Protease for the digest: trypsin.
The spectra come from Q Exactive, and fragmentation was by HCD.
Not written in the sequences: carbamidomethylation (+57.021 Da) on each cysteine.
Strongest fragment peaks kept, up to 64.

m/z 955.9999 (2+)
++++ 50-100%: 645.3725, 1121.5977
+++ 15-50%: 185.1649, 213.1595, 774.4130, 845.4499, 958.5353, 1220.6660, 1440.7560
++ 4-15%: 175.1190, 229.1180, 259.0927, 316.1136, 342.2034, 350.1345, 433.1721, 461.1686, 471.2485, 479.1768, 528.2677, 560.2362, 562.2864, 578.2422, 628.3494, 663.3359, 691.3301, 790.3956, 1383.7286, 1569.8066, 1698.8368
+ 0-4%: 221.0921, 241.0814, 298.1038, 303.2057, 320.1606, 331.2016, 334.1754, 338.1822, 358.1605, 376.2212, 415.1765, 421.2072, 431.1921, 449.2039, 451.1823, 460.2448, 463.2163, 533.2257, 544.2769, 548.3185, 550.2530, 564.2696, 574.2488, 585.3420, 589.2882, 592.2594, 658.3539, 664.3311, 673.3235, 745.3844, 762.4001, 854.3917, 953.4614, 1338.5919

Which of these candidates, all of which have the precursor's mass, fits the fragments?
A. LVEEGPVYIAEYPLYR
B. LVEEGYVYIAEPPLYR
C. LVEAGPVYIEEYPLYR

B, i.e. LVEEGYVYIAEPPLYR. The b and y ion matches total 11 for A, 20 for B and 7 for C.

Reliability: high
Assignments: y1+ at 175.1190, a2+ at 185.1649, b2+ at 213.1595, GY internal at 221.0921, VE internal at 229.1180, EE-H2O internal at 241.0814, EE internal at 259.0927, EEG-H2O internal at 298.1038, EEG internal at 316.1136, GYV internal at 320.1606, y2+ at 338.1822, b3+ at 342.2034, EGY internal at 350.1345, VEE internal at 358.1605, VYI internal at 376.2212, EGYV internal at 449.2039, b4+ at 471.2485, EEGY internal at 479.1768, b5+ at 528.2677, y4+ at 548.3185, y5-NH3+ at 628.3494, y5+ at 645.3725, a6+ at 663.3359, b6-H2O+ at 673.3235, b6+ at 691.3301, a7+ at 762.4001, y6+ at 774.4130, b7+ at 790.3956, y7+ at 845.4499, b8+ at 953.4614, y8+ at 958.5353, y9+ at 1121.5977, y10+ at 1220.6660, y11+ at 1383.7286, y12+ at 1440.7560, y13+ at 1569.8066, y14+ at 1698.8368